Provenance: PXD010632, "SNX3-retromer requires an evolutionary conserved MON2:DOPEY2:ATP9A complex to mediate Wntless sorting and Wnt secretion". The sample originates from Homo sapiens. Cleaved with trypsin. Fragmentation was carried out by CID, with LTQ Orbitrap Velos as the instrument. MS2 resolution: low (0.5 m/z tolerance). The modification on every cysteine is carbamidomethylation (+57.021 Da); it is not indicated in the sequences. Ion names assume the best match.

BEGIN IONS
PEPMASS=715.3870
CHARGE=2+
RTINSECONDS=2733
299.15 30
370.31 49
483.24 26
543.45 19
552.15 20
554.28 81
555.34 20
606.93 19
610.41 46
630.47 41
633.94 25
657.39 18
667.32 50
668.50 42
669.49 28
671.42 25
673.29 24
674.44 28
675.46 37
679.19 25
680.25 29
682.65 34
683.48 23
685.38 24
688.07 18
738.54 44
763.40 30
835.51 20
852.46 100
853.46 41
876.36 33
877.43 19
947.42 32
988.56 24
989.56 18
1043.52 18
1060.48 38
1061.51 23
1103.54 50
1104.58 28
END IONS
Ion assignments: 299.15 [a(2)+], 370.31 [y(3)+], 483.24 [y(4)+], 543.45 [y(10)-H2O++], 554.28 [y(5)+], 555.34 [y(5)+ isotope], 633.94 [y(11)++], 667.32 [y(6)+], 738.54 [y(7)+], 763.40 [b(6)+], 835.51 [y(8)-NH3+], 852.46 [y(8)+], 853.46 [y(8)+ isotope], 876.36 [b(7)+], 877.43 [b(7)+ isotope], 947.42 [b(8)+], 988.56 [y(9)+], 989.56 [y(9)+ isotope], 1043.52 [b(9)-NH3+], 1060.48 [b(9)+], 1061.51 [b(9)+ isotope], 1103.54 [y(10)+], 1104.58 [y(10)+ isotope]
Best candidate: YYDK[Label:13C(6)15N(2)]NAIAITNK[Label:13C(6)15N(2)]
Match confidence: high, 99%
Error: +0.7 ppm
Explained intensity: 63%
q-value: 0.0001
Neutral mass: 1428.759 Da